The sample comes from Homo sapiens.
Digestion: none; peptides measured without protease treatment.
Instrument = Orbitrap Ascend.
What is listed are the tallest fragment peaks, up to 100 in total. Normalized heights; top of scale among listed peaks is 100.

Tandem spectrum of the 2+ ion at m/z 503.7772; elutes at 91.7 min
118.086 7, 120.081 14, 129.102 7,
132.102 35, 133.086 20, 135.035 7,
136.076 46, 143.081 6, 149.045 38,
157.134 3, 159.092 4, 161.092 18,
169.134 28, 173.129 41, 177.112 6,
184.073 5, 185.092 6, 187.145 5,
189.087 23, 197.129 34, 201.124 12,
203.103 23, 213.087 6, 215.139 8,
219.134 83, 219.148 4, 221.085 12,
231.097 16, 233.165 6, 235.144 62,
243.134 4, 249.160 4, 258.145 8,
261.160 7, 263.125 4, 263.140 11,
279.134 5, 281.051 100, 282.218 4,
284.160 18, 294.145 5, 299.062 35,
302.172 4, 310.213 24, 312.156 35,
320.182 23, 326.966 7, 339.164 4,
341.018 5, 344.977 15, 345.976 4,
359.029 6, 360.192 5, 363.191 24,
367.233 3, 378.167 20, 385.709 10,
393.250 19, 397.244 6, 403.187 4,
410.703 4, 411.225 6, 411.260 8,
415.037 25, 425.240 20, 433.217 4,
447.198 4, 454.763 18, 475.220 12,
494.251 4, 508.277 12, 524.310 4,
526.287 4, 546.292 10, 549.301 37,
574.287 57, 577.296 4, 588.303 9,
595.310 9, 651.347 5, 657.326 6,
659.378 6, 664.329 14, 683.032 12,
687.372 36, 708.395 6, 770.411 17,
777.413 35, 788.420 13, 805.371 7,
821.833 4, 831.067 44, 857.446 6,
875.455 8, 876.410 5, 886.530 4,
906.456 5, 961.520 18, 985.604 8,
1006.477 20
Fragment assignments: y1 = 132.102, y2 = 219.134, y3 = 320.182, b2 = 263.140, b3 = 378.167, b4 = 475.220, b5 = 574.287, b6 = 687.372, b7 = 788.420, b8 = 875.455, y2-H2O = 201.124, y3-H2O = 302.172, b7-H2O = 770.411, b8-H2O = 857.446, a2 = 235.144, a5 = 546.292, a6 = 659.378, internal-PVI = 310.213, internal-VDP = 312.156, internal-VDPV = 411.225, internal-PVIT = 411.260, internal-DPVI = 425.240, immonium Y = 136.076
Top hit: YVDPVITSI
Match confidence: 0.99
Modified residues: none
Monoisotopic mass: 1005.5383 Da
Matched intensity: 36%
Bonds covered: 7 of 8
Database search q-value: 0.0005
Observed mass: 1005.540 Da
Residues the ladder does not order: Y1-V2